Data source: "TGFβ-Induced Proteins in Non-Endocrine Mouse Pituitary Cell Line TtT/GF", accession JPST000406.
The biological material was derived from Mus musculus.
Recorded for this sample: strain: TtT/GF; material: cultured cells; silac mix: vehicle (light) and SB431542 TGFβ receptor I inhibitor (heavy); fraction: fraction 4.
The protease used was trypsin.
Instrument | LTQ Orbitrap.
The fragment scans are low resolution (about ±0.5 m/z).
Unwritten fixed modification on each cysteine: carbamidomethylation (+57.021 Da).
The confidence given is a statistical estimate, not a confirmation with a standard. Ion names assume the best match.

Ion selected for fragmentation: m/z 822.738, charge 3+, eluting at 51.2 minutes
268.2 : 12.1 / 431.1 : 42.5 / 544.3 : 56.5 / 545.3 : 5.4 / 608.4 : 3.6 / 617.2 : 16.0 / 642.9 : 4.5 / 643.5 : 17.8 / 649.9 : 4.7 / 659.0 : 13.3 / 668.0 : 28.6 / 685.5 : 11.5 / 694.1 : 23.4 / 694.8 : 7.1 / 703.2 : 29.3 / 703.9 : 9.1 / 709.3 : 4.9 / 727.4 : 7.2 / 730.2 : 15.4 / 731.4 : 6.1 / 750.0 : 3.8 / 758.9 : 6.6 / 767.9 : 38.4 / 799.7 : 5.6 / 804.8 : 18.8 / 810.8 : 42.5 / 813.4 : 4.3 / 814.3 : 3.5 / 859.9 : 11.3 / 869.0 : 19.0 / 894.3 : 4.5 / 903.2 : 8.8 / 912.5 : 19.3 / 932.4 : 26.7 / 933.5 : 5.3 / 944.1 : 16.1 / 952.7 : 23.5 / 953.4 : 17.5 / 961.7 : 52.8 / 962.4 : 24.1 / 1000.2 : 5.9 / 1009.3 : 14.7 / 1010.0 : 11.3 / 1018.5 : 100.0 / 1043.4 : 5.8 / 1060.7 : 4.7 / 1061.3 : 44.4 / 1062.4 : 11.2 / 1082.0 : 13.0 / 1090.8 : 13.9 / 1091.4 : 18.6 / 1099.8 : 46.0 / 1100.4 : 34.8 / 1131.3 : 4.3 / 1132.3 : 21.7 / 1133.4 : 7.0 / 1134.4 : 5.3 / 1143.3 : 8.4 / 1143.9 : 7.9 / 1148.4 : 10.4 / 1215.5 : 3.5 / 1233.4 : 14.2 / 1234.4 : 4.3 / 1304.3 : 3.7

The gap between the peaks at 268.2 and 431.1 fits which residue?
The gap equals 162.9 and corresponds to tyrosine (Y), which has a residue mass of 163.1.

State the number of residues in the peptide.
23 residues in total.

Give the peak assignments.
268.2 (y2); 431.1 (y3); 544.3 (y4); 730.2 (y6); 932.4 (y8); 1061.3 (y9); 1132.3 (y10); 727.4 (b7); 668.0 (b13++); 703.2 (b14++); 767.9 (b15++); 869.0 (b17++); 912.5 (b18++); 961.7 (b19++); 1018.5 (b20++); 1099.8 (b21++); 1143.3 (b22++); 1043.4 (y9-H2O); 709.3 (b7-H2O); 694.1 (b14-H2O++); 758.9 (b15-H2O++); 859.9 (b17-H2O++); 903.2 (b18-H2O++); 1009.3 (b20-H2O++); 617.2 (y11++ or b12++); 643.5 (y5 or y12-H2O++); 1091.4 (b21-NH3++ or b21-H2O++); 1233.4 (y11 or b12); 545.3 (y4 isotope); 731.4 (y6 isotope); 933.5 (y8 isotope); 1062.4 (y9 isotope); 1133.4 (y10 isotope)

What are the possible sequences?
  ER[+6.0201]PAPAVSSTCATAEDSSVLYSR[+6.0201] - 0.99

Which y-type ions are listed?
y2, y3, y4, y6, y8, y9 and y10.

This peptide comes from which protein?
Bifunctional glutamate/proline--tRNA ligase (Eprs1, Q8CGC7), residues 734 to 756.

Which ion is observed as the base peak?
Peak at m/z 1018.5, assigned b20++: the first 20 residues (ERPAPAVSSTCATAEDSSVL), charge 2+.

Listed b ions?
b7, b13, b14, b15, b17, b18, b19, b20, b21 and b22.